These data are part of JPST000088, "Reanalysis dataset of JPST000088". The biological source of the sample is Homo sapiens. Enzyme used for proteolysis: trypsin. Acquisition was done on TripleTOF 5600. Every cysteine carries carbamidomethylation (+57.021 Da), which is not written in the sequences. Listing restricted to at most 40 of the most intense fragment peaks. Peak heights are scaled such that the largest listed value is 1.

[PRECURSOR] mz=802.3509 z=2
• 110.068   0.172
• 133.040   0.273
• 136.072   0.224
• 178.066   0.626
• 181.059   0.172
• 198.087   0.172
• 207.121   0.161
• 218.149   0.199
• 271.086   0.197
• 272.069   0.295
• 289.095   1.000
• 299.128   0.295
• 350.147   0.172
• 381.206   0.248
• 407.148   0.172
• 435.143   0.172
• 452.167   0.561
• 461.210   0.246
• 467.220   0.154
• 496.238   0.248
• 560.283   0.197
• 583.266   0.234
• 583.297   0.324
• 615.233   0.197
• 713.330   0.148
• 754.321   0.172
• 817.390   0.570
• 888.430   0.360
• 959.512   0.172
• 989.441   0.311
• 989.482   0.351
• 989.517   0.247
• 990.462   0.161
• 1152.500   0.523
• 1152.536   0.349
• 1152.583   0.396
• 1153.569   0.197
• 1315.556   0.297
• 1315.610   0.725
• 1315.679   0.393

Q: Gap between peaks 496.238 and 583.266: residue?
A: With a residue mass of 87.032, serine (S) matches the gap of 87.028.

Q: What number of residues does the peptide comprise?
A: Residue count: 13.

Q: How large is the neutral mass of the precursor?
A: The calculation (m/z − 1.00728) × 2 returns 1602.687 Da.

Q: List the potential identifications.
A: CQYYTASFSDYAK 99%

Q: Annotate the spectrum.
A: 289.10 is b2; 452.17 is b3; 1152.54 is y10; 989.44 is y9; 272.07 is b2-NH3; 496.24 is y4; 583.27 is y5; 218.15 is y2; 271.09 is b2-H2O; 615.23 is b4; 713.33 is y12-H2O++

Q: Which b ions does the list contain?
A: b2, b3 and b4.

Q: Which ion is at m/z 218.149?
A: m/z 218.149 = y2; the last 2 residues (AK), charge 1+.